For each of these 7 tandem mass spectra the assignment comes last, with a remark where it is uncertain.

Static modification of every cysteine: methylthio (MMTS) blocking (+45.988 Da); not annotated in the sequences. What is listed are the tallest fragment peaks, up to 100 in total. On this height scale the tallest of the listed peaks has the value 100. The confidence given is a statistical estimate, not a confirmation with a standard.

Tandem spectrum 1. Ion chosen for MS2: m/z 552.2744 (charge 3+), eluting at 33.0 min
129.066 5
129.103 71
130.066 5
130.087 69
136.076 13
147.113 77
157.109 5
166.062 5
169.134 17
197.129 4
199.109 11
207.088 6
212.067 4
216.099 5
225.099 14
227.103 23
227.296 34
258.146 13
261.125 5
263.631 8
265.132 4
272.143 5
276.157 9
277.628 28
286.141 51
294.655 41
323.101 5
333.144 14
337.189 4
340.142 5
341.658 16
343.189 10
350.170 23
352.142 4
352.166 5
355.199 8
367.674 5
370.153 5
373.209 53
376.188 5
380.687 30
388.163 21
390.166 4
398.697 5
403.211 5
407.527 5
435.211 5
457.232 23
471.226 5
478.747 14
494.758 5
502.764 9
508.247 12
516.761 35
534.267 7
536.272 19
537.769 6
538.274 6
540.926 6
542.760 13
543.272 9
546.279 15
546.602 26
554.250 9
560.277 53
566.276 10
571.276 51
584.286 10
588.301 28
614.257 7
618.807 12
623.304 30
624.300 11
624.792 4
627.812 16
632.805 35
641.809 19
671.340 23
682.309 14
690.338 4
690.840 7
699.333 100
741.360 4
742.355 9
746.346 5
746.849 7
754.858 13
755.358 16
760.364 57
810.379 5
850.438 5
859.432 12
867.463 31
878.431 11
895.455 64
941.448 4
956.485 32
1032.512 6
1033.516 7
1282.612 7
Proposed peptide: RWNNQPVHSYPEK [0.99]
Share of listed intensity explained: 78%
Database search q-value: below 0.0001
Matched peaks: {"129.103": "y1-H2O", "130.087": "y1-NH3", "136.076": "imm(Y)", "147.113": "y1", "169.134": "int. PV-CO", "197.129": "int. PV", "199.109": "int. PE-CO", "207.088": "int. HS-H2O", "225.099": "int. HS", "227.103": "int. PE", "258.146": "y2-H2O", "261.125": "int. YP", "276.157": "y2", "277.628": "b4-NH3++", "286.141": "b4++", "341.658": "b5-NH3++", "343.189": "b2", "350.170": "b5++", "355.199": "y3-H2O", "370.153": "int. HSY-H2O", "373.209": "y3", "380.687": "y6++", "388.163": "int. HSY", "390.166": "int. YPE", "398.697": "b6++", "457.232": "b3", "478.747": "y8++", "508.247": "b8-NH3++", "516.761": "b8++", "534.267": "y9-NH3++", "536.272": "y4", "546.602": "precursor-NH3+++", "554.250": "b4-NH3", "560.277": "b9++", "571.276": "b4", "584.286": "int. PVHSY", "623.304": "y5", "632.805": "b10-H2O++", "641.809": "b10++", "671.340": "a5", "682.309": "b5-NH3", "690.338": "b11++", "699.333": "b5", "742.355": "y6-H2O", "746.346": "b12-NH3++", "746.849": "b12-NH3++ isotope", "754.858": "b12++", "755.358": "b12++ isotope", "760.364": "y6", "859.432": "y7", "867.463": "a7", "878.431": "b7-NH3", "895.455": "b7", "956.485": "y8", "1032.512": "b8", "1033.516": "b8 isotope", "1282.612": "b10"}

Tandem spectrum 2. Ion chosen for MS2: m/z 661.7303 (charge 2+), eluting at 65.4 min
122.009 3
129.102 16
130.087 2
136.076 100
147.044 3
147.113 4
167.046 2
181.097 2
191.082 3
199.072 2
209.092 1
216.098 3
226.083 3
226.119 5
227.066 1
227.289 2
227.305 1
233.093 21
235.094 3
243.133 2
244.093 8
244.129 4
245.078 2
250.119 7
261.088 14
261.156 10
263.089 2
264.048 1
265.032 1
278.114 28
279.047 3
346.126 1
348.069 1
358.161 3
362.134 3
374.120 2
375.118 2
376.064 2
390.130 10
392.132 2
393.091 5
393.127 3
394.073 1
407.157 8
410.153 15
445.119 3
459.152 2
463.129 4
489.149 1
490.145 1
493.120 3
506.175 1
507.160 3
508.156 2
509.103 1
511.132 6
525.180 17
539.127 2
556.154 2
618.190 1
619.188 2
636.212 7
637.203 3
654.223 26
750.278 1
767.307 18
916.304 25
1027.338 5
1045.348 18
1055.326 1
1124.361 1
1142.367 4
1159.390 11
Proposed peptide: YNECIEDCNK [0.99]
Share of listed intensity explained: 84%
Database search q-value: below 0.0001
Matched peaks: {"129.102": "y1-H2O", "130.087": "y1-NH3", "136.076": "imm(Y)", "147.113": "y1", "216.098": "int. NE-CO", "226.083": "int. NE-H2O", "227.066": "int. ED-H2O", "235.094": "int. CI-CO", "243.133": "int. IE", "244.093": "int. NE", "244.129": "y2-NH3", "245.078": "int. ED", "250.119": "a2", "261.088": "b2-NH3", "261.156": "y2", "263.089": "int. CI", "264.048": "int. CN", "265.032": "int. DC", "278.114": "b2", "279.047": "int. EC", "358.161": "int. IED", "374.120": "int. ECI-H2O", "376.064": "int. EDC-H2O", "390.130": "b3-NH3", "392.132": "int. ECI", "393.091": "int. NEC", "393.127": "y3-NH3", "394.073": "int. EDC", "407.157": "b3", "410.153": "y3", "506.175": "int. NECI", "507.160": "int. CIED", "508.156": "y4-NH3", "525.180": "y4", "539.127": "b4-NH3", "556.154": "b4", "636.212": "y5-H2O", "637.203": "y5-NH3", "654.223": "y5", "750.278": "y6-NH3", "767.307": "y6", "916.304": "y7", "1027.338": "y8-H2O", "1045.348": "y8", "1142.367": "y9-NH3", "1159.390": "y9"}

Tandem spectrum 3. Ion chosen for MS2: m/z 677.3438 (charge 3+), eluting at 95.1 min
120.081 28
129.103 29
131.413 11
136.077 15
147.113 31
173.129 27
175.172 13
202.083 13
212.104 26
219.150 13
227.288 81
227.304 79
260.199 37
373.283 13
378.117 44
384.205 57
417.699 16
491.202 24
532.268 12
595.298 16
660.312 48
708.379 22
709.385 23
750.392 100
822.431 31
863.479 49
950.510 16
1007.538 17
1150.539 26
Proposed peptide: VFHPNINSNGSICLDILK [0.99]
Share of listed intensity explained: 62%
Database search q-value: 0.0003
Matched peaks: {"120.081": "imm(F)", "129.103": "y1-H2O", "147.113": "y1", "202.083": "int. NS", "212.104": "int. PN", "219.150": "a2", "260.199": "y2", "373.283": "y3", "378.117": "int. CLD", "384.205": "b3", "491.202": "int. ICLD", "595.298": "b5", "750.392": "y6", "822.431": "b7", "863.479": "y7", "950.510": "y8", "1007.538": "y9", "1150.539": "b11-NH3"}

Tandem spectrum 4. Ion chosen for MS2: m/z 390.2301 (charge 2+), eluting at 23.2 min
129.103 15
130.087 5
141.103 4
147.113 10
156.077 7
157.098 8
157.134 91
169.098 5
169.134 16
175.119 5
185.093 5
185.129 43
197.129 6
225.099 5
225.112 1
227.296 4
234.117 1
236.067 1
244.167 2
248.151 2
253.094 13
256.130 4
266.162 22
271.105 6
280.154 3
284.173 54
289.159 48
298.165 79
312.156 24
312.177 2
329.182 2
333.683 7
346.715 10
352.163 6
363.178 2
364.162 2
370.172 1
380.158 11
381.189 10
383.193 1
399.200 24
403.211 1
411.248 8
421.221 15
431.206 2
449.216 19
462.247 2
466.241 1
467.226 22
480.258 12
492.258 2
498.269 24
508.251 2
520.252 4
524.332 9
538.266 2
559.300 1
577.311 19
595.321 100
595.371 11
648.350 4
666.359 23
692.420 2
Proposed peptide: SPAIVHR [0.90]
Share of listed intensity explained: 8%
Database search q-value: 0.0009
Matched peaks: {"157.098": "a2", "175.119": "y1", "185.093": "b2", "256.130": "b3", "312.177": "y2", "346.715": "y6++", "411.248": "y3", "524.332": "y4", "595.371": "y5", "692.420": "y6"}

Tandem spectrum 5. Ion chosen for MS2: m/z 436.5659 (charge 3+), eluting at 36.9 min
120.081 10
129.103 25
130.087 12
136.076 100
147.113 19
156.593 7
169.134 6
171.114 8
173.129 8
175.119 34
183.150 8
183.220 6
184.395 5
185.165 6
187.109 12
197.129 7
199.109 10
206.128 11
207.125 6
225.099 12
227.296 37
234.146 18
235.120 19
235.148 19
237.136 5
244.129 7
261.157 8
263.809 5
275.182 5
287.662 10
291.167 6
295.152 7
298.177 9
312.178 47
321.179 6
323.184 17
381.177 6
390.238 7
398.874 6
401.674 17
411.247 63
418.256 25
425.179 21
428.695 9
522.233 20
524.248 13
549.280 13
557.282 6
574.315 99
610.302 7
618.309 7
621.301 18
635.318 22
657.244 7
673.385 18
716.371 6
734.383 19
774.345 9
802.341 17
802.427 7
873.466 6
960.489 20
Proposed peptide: LPHSAEVYVHR [0.99]
Share of listed intensity explained: 61%
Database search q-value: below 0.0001
Matched peaks: {"136.076": "imm(Y)", "156.593": "y2++", "175.119": "y1", "183.150": "a2", "206.128": "y3++", "207.125": "int. PH-CO", "225.099": "int. HS", "235.120": "int. PH", "237.136": "int. VH", "287.662": "y4++", "295.152": "y2-NH3", "312.178": "y2", "398.874": "y10+++", "411.247": "y3", "425.179": "int. HSAE", "522.233": "int. PHSAE", "549.280": "y9++", "557.282": "y4-NH3", "574.315": "y4", "621.301": "int. PHSAEV", "635.318": "b6", "673.385": "y5", "716.371": "b7-H2O", "734.383": "b7", "802.427": "y6", "873.466": "y7", "960.489": "y8"}

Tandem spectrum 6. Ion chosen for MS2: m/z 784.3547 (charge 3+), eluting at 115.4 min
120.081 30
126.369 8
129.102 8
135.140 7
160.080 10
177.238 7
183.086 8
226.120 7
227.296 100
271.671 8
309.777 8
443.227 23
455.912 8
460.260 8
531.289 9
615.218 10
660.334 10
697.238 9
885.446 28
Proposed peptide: MTLGYCFIEFNTPQEAQNAK [0.60]
Matched peaks: {"120.081": "imm(F)", "129.102": "y1-H2O", "443.227": "y8++", "531.289": "y5", "660.334": "y6", "885.446": "y8"}

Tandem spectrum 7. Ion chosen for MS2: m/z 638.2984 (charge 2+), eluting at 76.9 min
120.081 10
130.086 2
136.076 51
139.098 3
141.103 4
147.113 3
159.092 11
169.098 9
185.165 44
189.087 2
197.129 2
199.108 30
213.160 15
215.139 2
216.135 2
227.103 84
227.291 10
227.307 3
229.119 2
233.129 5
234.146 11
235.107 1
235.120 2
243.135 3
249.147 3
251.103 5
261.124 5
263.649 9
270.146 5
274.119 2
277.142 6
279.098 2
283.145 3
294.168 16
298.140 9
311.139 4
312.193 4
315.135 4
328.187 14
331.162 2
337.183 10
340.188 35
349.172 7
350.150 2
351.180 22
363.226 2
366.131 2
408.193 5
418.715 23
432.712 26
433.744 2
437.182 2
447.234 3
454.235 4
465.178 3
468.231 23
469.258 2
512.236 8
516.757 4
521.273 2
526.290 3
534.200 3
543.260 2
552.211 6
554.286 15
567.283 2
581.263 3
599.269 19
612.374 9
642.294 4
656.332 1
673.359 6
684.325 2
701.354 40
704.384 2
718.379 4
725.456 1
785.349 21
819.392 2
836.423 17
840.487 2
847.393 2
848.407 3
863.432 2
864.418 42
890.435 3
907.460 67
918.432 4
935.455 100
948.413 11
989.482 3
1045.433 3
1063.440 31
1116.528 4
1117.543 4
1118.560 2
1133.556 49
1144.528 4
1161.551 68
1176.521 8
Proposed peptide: VLDYWSYDSK [0.99]
Share of listed intensity explained: 24%
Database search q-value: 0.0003
Matched peaks: {"130.086": "y1-NH3", "136.076": "imm(Y)", "147.113": "y1", "159.092": "imm(W)", "185.165": "a2", "213.160": "b2", "216.135": "y2-H2O", "234.146": "y2", "328.187": "b3", "331.162": "y3-H2O", "349.172": "y3", "366.131": "int. SYD", "437.182": "int. YWS", "465.178": "int. DYW", "512.236": "y4", "552.211": "int. DYWS", "581.263": "y5-H2O", "599.269": "y5", "785.349": "y6", "948.413": "y7", "1045.433": "y8-H2O", "1063.440": "y8", "1176.521": "y9"}

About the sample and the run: The biological source of the sample is Arabidopsis thaliana. The sample: strain: Col-0; material: seedlings, 7-day-old; extract: streptavidin pull-down of biotinylated proteins, on-bead trypsin digest. Proteins were proteolysed with trypsin. Recorded with HCD fragmentation (instrument: Orbitrap Exploris 480).